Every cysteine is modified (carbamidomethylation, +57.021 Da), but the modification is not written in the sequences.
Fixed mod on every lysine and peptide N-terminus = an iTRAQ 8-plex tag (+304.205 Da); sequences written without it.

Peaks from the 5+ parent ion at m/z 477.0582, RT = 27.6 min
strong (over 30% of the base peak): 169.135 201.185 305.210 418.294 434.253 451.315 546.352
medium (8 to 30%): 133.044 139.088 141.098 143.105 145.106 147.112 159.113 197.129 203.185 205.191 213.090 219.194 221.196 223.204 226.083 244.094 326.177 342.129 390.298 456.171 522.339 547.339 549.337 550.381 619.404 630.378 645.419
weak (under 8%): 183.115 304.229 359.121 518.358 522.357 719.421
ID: IQVQDNEGCPVEASVK [90%]
Mods: only the fixed ones
Formula: C87[13C]14H169N27[15N]2O34S
Precursor mass error: +1.2 ppm
Matched intensity: 45%
Protein: Calponin-homology (CH) domain-containing protein (FLNA, A0ABI7VSR4)
Protein positions: 709-724
Organism: Felis catus
Peak identities: y1 (451.315), y2 (550.381), b1 (418.294), b2 (546.352), b3 (645.419), y3-H2O (619.404), a1 (390.298), a2 (518.358), immonium C(cam) (133.044), tag ion (305.210)

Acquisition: Sample: Felis catus. Sample details: time: 7 days post-infection. The proteins were cleaved with trypsin. The instrument in this experiment was TripleTOF 5600.